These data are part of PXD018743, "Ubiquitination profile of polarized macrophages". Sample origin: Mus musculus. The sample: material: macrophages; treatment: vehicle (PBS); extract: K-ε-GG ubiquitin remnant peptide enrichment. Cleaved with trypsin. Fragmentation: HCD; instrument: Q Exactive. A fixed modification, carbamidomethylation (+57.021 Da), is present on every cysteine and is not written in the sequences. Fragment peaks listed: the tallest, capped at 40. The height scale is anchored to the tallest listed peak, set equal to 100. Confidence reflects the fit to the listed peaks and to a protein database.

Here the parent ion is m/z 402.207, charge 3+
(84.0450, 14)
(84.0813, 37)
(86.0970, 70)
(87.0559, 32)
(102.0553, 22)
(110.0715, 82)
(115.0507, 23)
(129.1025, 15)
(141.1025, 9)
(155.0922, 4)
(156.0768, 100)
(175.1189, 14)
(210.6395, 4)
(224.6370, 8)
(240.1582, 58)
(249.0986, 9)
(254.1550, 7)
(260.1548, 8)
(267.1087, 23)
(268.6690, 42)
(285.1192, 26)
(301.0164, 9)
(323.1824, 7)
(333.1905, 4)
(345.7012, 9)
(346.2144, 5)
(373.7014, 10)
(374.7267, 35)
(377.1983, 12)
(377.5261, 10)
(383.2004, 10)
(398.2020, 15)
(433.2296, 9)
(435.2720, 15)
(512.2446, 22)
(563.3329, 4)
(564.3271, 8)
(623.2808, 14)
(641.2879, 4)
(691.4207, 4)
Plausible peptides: {"HK(gg)ALENLEH": "firm, 99%"}
Mods: a diglycine remnant of ubiquitin on K2
Backbone bonds with an ion: 5 of 8
From protein: Beta-1,3-galactosyl-O-glycosyl-glycoprotein beta-1,6-N-acetylglucosaminyltransferase (Gcnt1, Q09324)
Protein positions: 420-428
Neutral mass: 1203.599 Da
Stretches of unproven order: H1-L4
Peak labels:
mz,ion
84.0450,immonium E-H2O
86.0970,immonium L/I
87.0559,immonium N
102.0553,immonium E
110.0715,immonium H
156.0768,y1
267.1087,y2-H2O
285.1192,y2
398.2020,y3
433.2296,b3-H2O
512.2446,y4
564.3271,b4
623.2808,y5-H2O
641.2879,y5